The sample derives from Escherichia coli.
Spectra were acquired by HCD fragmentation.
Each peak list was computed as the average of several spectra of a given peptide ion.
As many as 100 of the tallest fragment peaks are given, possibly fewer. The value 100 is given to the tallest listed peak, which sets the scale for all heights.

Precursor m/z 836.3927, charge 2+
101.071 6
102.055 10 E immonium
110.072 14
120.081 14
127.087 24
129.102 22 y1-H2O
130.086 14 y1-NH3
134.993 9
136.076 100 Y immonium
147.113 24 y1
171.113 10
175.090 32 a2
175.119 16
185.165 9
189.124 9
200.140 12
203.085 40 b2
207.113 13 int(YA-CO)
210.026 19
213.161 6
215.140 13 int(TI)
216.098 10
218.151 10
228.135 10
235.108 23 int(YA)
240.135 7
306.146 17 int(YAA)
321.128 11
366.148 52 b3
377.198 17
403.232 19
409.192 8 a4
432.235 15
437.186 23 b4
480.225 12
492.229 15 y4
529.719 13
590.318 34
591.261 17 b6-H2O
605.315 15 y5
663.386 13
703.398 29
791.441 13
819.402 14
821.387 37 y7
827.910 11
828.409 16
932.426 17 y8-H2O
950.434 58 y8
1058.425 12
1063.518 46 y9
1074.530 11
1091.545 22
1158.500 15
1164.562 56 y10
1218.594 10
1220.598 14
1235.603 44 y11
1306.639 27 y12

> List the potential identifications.
AMYAATIESELDTEK
Estimated confidence: 99%

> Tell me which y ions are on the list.
y1, y4, y5, y7, y8, y9, y10, y11 and y12.